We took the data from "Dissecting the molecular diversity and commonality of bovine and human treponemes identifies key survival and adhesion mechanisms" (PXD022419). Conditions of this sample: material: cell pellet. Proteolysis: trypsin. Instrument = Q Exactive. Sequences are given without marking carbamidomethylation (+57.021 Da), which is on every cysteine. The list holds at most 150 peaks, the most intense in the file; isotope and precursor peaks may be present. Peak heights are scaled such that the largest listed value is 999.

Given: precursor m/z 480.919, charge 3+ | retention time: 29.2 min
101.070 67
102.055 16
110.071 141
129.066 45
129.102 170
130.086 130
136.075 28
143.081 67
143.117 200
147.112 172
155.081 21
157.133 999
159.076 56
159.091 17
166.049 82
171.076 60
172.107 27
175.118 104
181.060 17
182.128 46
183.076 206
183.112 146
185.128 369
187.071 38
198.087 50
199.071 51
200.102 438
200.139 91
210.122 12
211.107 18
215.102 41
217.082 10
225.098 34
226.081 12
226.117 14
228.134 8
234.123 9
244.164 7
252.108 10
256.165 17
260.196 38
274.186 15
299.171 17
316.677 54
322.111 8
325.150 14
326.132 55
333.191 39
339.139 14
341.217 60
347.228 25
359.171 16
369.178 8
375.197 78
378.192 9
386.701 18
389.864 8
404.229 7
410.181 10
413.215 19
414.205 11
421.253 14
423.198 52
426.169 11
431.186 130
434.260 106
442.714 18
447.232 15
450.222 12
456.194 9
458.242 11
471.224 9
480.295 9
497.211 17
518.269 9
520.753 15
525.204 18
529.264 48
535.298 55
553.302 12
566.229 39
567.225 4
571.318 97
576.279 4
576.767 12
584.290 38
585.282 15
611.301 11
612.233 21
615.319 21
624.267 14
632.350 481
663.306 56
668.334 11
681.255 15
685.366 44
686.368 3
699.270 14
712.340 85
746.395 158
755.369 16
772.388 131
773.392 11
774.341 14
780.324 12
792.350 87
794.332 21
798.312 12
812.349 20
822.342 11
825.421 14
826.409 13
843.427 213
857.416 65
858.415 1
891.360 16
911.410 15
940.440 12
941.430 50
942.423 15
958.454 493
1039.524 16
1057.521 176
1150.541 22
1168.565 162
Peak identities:
147.112: y1
260.196: y2
347.228: y3
434.260: y4
571.318: y5
685.366: y6
772.388: y7
386.701: y7 2+
843.427: y8
958.454: y9
1057.521: y10
529.264: y10 2+
185.128: b2
256.165: b3
129.102: y1-H2O
130.086: y1-NH3
553.302: y5-H2O
668.334: y6-NH3
755.369: y7-NH3
825.421: y8-H2O
826.409: y8-NH3
413.215: y8-H2O 2+
940.440: y9-H2O
941.430: y9-NH3
471.224: y9-NH3 2+
1039.524: y10-H2O
520.753: y10-NH3 2+
1168.565: y11-NH3
584.290: y11-H2O 2+
157.133: a2
159.076: internal AS
172.107: internal AQ-CO
187.071: internal DA
200.102: internal AQ
200.139: internal QV-CO
215.102: internal VD
225.098: internal HS
228.134: internal QV
252.108: internal NH
299.171: internal AQV
339.139: internal SNH
426.169: internal SNHS
101.070: immonium Q
110.071: immonium H
686.368: y6 isotope
773.392: y7 isotope
Proposed peptide: ALAQVDASNHSSLK
Match probability: 0.99
Modifications: none; Calculated monoisotopic mass: 1439.7369 Da; Bond coverage: 12 of 13; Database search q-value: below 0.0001; From protein: Small ribosomal subunit protein uS9 (rpsI, A0AA87NMR1); Position in protein: 85-98; Neutral mass: 1439.735 Da
Likely co-fragmented peptide: AVESENWK (2+, m/z 481.73): y2 333.191, y3 447.232, y4 576.279, y5 663.306, y6 792.350